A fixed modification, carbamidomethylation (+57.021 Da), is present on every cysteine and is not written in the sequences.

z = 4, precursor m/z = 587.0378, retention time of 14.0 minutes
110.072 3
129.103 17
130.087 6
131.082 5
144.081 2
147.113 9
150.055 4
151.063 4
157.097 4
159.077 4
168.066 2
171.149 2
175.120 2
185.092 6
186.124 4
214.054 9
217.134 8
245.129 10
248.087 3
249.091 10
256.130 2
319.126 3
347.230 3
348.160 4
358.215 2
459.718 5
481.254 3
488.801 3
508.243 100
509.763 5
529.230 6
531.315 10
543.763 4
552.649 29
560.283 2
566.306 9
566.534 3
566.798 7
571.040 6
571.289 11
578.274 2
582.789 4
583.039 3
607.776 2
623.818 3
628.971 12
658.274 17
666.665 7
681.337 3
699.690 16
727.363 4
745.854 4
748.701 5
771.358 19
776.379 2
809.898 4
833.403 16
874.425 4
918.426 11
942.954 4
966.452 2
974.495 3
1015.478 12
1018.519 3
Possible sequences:
- TM(+15.99)VIHEKEDDLGKGGNEESLK - almost certain, 99%
Calculated mass: 2344.1217 Da | Bonds covered: 16 of 20 | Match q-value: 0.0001 | From protein: Superoxide dismutase [Cu-Zn] (sod1, O73872) | Residues: 117-137 | Organism: Danio rerio | Stretches of unproven order: G15-E18, S19-L20
Interpreted peaks:
m/z 110.072: immonium H
m/z 129.103: y1-H2O+
m/z 130.087: y1-NH3+
m/z 147.113: y1+
m/z 185.092: b2-CH4SO+
m/z 249.091: b2+
m/z 347.230: y3+
m/z 348.160: b3+
m/z 481.254: y9++
m/z 509.763: y10++
m/z 566.306: y11++
m/z 571.040: precursor-CH4SO++++
m/z 571.289: precursor-CH4SO++++ M+1
m/z 582.789: precursor-NH3++++
m/z 583.039: precursor-NH3++++ M+1
m/z 607.776: b10++
m/z 623.818: y12++
m/z 628.971: y17+++
m/z 666.665: y18+++
m/z 681.337: y13++
m/z 699.690: y19+++
m/z 745.854: y14++
m/z 748.701: y20+++
m/z 776.379: y7+
m/z 809.898: y15++
m/z 833.403: y8+
m/z 874.425: y16++
m/z 942.954: y17++
m/z 1018.519: y10+
Likely interfering peptide: SAPFIECHGR (2+, m/z 587.28): b2+ 159.077, y1+ 175.120, b3+ 256.130, y4+ 529.230, y5+ 658.274, y6+ 771.358, y7+ 918.426, y8+ 1015.478

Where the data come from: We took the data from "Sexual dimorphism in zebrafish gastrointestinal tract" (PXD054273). The sample derives from Danio rerio. Sample details: material: gastrointestinal tract. Peptides were produced with trypsin as the protease. Instrument: Q Exactive HF; fragmentation: HCD.